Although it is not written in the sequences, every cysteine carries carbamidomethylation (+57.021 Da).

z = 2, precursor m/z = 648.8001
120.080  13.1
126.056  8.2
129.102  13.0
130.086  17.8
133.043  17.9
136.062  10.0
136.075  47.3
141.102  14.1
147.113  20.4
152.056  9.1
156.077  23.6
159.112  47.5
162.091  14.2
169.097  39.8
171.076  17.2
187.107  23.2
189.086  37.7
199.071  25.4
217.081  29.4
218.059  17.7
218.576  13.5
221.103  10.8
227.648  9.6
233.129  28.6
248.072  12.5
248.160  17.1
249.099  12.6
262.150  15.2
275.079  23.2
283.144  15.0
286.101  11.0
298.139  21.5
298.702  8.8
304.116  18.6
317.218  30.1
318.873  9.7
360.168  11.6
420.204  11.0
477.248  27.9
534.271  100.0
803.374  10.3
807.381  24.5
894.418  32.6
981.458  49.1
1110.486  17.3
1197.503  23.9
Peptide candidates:
1. VSESSCIGCGIK 99%
Modifications: only the fixed ones
Chemical formula: C51H89N15O20S2
Monoisotopic mass: 1295.5850 Da
Mass error: +0.5 ppm
Intensity explained: 67%
Bond coverage: 9 of 11
Protein match: VWFA domain-containing protein (PROFUN_06232, A0A2P6NE45)
Taxon: Planoprotostelium fungivorum
What each peak is:
534.271: y5
981.458: y9
159.112: a2
169.097: b2-18
189.086: SE-28 internal
894.418: y8
317.218: y3
217.081: SE internal
477.248: y4
199.071: SE-18 internal
807.381: y7
1197.503: y11
187.107: b2
275.079: GCG internal
298.139: b3-18
147.113: y1
304.116: SES internal
133.043: imm. C(cam)
130.086: y1-17
218.059: GC internal
1110.486: y10
129.102: y1-18
248.072: SC internal
286.101: SES-18 internal

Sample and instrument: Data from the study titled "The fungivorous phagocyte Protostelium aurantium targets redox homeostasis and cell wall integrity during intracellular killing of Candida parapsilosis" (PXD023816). The study's record names Lodderomyces parapsilosis and Planoprotostelium fungivorum. Recorded for this sample: material: amoeba trophozoite cytoplasmic granules; medium: 2 mM phosphate buffer with Candida parapsilosis as food; extract: 2% acetic acid extract of membrane pellet, 10 kDa concentrated. Protease for the digest: trypsin. MS used: Q Exactive HF.